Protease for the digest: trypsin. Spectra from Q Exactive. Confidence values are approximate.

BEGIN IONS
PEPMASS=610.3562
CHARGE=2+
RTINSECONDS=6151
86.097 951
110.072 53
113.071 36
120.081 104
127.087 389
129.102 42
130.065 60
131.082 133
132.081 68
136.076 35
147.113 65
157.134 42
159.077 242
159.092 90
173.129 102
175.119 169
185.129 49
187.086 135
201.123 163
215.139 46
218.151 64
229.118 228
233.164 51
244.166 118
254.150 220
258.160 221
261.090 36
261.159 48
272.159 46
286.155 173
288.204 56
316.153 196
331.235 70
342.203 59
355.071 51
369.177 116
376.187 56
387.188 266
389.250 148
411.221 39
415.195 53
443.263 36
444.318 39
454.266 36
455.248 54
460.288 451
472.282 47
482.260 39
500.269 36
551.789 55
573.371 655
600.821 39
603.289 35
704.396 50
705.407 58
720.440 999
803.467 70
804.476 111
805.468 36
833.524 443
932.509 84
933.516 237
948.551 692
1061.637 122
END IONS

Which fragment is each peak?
[(86.097, "immonium L/I"), (120.081, "immonium F"), (131.082, "a2"), (157.134, "int IA-CO"), (159.077, "b2"), (173.129, "int SL-CO"), (175.119, "y1"), (185.129, "int IA"), (201.123, "int SL"), (215.139, "int TL"), (229.118, "int LD"), (233.164, "int LF-CO"), (244.166, "a3"), (254.150, "b3-H2O"), (261.159, "int LF"), (272.159, "b3"), (288.204, "y2"), (316.153, "int SLD"), (342.203, "int LDL"), (369.177, "b4-H2O"), (376.187, "int DLF"), (387.188, "b4"), (389.250, "y3"), (443.263, "y4-NH3"), (460.288, "y4"), (482.260, "b5-H2O"), (500.269, "b5"), (573.371, "y5"), (720.440, "y6"), (833.524, "y7"), (932.509, "b9"), (948.551, "y8"), (1061.637, "y9")]

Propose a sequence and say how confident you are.
ASLDLFIATLR (0.99)